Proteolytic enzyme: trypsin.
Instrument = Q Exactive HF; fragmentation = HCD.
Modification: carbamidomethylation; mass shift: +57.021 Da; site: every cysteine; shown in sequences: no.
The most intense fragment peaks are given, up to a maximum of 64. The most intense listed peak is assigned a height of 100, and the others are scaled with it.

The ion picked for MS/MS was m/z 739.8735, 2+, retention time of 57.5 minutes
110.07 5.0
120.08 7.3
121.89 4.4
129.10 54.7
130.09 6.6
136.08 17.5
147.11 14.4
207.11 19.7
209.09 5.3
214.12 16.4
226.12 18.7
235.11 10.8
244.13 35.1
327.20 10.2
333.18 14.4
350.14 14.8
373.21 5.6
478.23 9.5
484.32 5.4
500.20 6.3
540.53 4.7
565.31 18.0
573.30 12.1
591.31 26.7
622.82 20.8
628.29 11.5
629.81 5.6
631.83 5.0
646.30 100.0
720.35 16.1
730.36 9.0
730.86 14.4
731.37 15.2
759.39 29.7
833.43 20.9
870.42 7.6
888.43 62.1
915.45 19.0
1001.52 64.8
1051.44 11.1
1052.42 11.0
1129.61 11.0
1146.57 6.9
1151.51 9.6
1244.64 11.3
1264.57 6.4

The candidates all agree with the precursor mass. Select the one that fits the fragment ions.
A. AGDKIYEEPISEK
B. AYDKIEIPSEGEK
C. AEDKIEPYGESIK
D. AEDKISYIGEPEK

Answer: B
Number of matched b and y ions: 1 for A, 17 for B, 1 for C and 2 for D.

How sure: very high, 99%
Annotated peaks:
646.30,y6
1001.52,y9
888.43,y8
129.10,y1-H2O
244.13,int(DK)
759.39,y7
591.31,b5
833.43,b7
622.82,y11²⁺
207.11,a2
565.31,y10²⁺
136.08,imm. Y
720.35,b6
731.37,parent-NH3²⁺
350.14,b3
730.86,parent-H2O²⁺
147.11,y1
333.18,y3
573.30,b5-H2O
628.29,y6-H2O
1244.64,y11
1129.61,y10
235.11,b2
478.23,b4
870.42,y8-H2O
1146.57,b10
130.09,y1-NH3
500.20,int(PSEGE)